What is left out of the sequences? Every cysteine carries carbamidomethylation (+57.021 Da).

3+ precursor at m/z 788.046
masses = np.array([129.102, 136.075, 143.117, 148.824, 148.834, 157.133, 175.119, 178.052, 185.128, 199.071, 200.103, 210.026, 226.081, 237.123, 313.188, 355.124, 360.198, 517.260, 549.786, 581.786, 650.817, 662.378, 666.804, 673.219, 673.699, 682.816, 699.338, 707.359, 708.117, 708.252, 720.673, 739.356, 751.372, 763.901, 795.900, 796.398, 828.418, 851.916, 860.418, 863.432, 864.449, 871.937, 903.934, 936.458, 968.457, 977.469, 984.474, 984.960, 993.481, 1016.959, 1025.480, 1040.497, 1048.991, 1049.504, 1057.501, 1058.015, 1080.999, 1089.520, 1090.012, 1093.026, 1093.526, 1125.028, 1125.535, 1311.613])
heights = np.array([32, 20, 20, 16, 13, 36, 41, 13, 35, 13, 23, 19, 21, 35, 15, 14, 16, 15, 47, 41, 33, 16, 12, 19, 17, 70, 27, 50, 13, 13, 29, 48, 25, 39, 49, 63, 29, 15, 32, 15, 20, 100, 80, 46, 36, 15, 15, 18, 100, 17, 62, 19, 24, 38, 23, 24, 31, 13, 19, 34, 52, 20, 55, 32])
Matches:
1. IAQNESELISDEAQGDM[+15.9949]ALRR (high)
Mods: oxidation on M17; Matched intensity: 66%; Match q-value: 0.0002; Taxon: Mus musculus; Residues the ladder does not order: S10-D11, A13-D16, M17-R20
Marked peaks: 175.119 -> y1+ +R; 662.378 -> y5+; 517.260 -> y9++; 581.786 -> y10++ +E; 682.816 -> y12++ +SD; 739.356 -> y13++ +I; 795.900 -> y14++ +L; 860.418 -> y15++ +E; 903.934 -> y16++ +S; 968.457 -> y17++ +E; 1025.480 -> y18++ +N; 1089.520 -> y19++ +Q; 1125.028 -> y20++ +A; 185.128 -> b2+ +IA; 313.188 -> b3+ +Q; 549.786 -> y10-CH4SO++; 650.817 -> y12-CH4SO++; 707.359 -> y13-CH4SO++; 763.901 -> y14-CH4SO++; 828.418 -> y15-CH4SO++; 851.916 -> y15-NH3++; 871.937 -> y16-CH4SO++; 936.458 -> y17-CH4SO++; 993.481 -> y18-CH4SO++; 1016.959 -> y18-NH3++; 1080.999 -> y19-NH3++; 1093.026 -> y20-CH4SO++; 1311.613 -> b12-H2O+; 157.133 -> a2+; 796.398 -> y14++ iso1; 1090.012 -> y19++ iso1; 1093.526 -> y20-CH4SO++ iso1

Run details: The sample originates from Mus musculus. Proteolysis was carried out with trypsin. The instrument was Orbitrap Eclipse, and the fragmentation method was HCD.